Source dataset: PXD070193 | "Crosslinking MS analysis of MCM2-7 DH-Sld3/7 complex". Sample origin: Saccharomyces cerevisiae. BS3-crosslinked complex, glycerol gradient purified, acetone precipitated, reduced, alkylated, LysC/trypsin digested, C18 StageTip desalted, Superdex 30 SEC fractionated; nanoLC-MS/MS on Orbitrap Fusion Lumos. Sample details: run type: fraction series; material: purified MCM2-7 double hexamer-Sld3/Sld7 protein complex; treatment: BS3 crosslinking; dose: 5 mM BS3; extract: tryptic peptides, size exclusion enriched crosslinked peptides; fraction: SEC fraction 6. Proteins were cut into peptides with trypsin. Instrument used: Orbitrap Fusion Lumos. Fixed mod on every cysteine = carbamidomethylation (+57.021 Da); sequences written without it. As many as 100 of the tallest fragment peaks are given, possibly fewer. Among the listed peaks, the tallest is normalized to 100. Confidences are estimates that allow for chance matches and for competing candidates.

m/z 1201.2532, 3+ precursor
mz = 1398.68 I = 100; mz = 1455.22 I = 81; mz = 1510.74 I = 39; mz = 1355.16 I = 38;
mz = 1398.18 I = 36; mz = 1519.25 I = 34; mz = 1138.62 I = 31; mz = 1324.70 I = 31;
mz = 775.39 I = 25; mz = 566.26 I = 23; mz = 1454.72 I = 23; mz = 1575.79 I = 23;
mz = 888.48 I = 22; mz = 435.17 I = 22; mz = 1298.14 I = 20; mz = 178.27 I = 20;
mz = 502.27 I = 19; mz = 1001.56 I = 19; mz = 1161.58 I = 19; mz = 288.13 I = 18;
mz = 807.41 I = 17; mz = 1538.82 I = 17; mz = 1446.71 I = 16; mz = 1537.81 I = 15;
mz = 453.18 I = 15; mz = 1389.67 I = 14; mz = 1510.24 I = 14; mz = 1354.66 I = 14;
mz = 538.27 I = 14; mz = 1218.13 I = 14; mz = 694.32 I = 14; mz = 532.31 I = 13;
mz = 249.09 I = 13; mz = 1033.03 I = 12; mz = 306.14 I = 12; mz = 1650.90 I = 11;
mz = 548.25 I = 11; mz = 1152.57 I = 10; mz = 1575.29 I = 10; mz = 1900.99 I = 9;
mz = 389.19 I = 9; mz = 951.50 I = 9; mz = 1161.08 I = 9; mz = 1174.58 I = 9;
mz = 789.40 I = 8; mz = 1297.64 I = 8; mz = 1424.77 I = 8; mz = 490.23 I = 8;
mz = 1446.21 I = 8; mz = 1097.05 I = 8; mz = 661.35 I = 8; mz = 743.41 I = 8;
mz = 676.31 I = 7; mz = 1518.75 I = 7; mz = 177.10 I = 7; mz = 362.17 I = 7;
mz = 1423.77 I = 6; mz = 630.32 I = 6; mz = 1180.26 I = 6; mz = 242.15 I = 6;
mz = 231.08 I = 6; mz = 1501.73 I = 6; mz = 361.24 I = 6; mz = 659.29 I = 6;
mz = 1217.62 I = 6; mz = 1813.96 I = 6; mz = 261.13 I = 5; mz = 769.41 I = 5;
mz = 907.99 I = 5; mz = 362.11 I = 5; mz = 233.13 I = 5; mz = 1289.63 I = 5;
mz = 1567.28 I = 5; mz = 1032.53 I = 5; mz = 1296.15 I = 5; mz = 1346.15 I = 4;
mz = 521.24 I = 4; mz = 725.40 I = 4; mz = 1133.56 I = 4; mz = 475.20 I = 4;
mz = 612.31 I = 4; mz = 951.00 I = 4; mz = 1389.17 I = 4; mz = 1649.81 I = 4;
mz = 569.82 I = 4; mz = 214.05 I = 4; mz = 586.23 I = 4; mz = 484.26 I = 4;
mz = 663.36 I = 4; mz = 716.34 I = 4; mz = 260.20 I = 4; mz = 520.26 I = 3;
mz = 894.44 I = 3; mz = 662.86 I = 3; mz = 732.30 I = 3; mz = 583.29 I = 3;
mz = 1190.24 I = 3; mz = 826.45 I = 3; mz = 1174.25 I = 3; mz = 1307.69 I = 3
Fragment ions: 177.10 = a2, 231.08 = internal TM[+15.9949]-H2O, 233.13 = internal M[+15.9949]L-CO, 242.15 = internal LQ, 249.09 = internal TM[+15.9949], 260.20 = y2, 261.13 = internal M[+15.9949]L, 288.13 = b3-H2O, 306.14 = b3, 361.24 = y3, 362.11 = internal SNC, 362.17 = internal TM[+15.9949]L, 389.19 = b4-CH4SO, 435.17 = b4-H2O, 453.18 = b4, 475.20 = internal LSNC, 490.23 = internal TM[+15.9949]LQ, 502.27 = b5-CH4SO, 532.31 = y5, 538.27 = a5, 548.25 = b5-H2O, 566.26 = b5, 569.82 = y10^2+, 630.32 = b6-CH4SO, 661.35 = y6, 662.86 = y11^2+, 663.36 = y11^2+ iso1, 676.31 = b6-H2O, 694.32 = b6, 743.41 = b7-CH4SO, 769.41 = y13^2+, 775.39 = y7, 789.40 = b7-H2O, 807.41 = b7, 888.48 = y8, 894.44 = b8, 951.00 = y16^2+, 951.50 = y16^2+ iso1, 1001.56 = y9, 1032.53 = y17^2+, 1097.05 = y18^2+, 1138.62 = y10, 1152.57 = y19-NH3^2+, 1161.08 = y19^2+, 1161.58 = y19^2+ iso1, 1217.62 = y20^2+, 1218.13 = y20^2+ iso1, 1297.64 = y21^2+, 1298.14 = y21^2+ iso1, 1307.69 = y11-NH3, 1324.70 = y11, 1346.15 = y22-NH3^2+, 1354.66 = y22^2+, 1355.16 = y22^2+ iso1, 1389.17 = y23-H2O^2+, 1389.67 = y23-NH3^2+, 1398.18 = y23^2+, 1398.68 = y23^2+ iso1, 1423.77 = y12, 1424.77 = y12 iso1, 1446.21 = y24-NH3^2+, 1446.71 = y24-NH3^2+ iso1, 1454.72 = y24^2+, 1510.24 = y25-NH3^2+, 1510.74 = y25-NH3^2+ iso1, 1518.75 = y25^2+, 1537.81 = y13, 1538.82 = y13 iso1, 1575.29 = y26^2+, 1575.79 = y26^2+ iso1, 1650.90 = y14, 1813.96 = y15, 1900.99 = y16
What it could be: {"GFTM[+15.9949]LQLSNCIQEYSYLNVWHLINEGNTLK": "99%"}
Calculated mass: 3600.7381 Da
Error: -0.1 ppm
Matched intensity: 80%
Backbone bonds with an ion: 25 of 29
Source protein: DNA replication licensing factor MCM7 (MCM7, P38132)
Protein's organism: Saccharomyces cerevisiae
Precursor neutral mass: 3600.738 Da
Order not shown by the fragments: G1-T3, G26-N27, L29-K30